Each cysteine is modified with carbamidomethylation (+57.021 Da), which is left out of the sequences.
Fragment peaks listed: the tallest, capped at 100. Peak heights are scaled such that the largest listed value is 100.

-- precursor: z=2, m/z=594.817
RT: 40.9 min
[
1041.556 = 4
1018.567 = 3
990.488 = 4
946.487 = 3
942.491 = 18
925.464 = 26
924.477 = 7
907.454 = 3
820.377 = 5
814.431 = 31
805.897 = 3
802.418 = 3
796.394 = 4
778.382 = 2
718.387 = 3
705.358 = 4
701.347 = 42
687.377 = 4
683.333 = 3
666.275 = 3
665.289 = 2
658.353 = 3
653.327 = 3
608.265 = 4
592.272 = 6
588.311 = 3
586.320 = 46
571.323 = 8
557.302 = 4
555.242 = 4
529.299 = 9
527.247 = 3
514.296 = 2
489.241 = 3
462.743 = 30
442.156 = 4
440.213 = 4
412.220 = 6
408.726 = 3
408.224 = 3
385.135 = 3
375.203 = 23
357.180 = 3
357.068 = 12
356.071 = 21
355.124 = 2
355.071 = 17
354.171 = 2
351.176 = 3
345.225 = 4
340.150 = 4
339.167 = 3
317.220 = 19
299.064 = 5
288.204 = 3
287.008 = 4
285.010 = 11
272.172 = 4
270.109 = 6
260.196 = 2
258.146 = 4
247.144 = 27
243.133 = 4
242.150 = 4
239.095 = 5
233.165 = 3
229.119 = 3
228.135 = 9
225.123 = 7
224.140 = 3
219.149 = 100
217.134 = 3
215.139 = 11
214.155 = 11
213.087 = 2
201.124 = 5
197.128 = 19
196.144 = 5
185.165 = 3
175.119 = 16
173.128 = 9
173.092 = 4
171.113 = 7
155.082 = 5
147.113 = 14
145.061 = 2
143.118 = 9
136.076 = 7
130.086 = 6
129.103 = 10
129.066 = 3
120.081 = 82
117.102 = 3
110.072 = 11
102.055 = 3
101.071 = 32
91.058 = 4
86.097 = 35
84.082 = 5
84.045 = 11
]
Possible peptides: {"FVQIDGPDGIK": "secure"}
Calculated mass: 1187.6186 Da
Explained intensity: 66%
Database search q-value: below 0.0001
Organism: Frankia alni
Residues whose order the peaks leave open: P7-D8
Fragment ions: imm Q-NH3 = 84.045, imm K-NH3 = 84.082, imm L/I = 86.097, imm Q = 101.071, imm F = 120.081, y1-H2O = 129.103, y1-NH3 = 130.086, int. GI-CO = 143.118, y1 = 147.113, int. GP = 155.082, int. GI = 171.113, int. ID-CO = 201.124, int. PD = 213.087, int. QI-CO = 214.155, a2 = 219.149, int. VQ = 228.135, int. ID = 229.119, int. QI = 242.150, b2 = 247.144, y2 = 260.196, int. DGP = 270.109, y3 = 317.220, y7++ = 351.176, int. QID = 357.180, b3 = 375.203, int. DGPD = 385.135, y9-H2O++ = 462.743, y5 = 529.299, y6 = 586.320, y7-H2O = 683.333, y7 = 701.347, y8 = 814.431, y9-H2O = 924.477, y9-NH3 = 925.464, y9 = 942.491, y10 = 1041.556

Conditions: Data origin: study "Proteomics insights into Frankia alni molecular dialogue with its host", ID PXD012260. The sample was prepared from Frankia alni ACN14a. Proteolysis was carried out with trypsin. Data were collected on Q Exactive.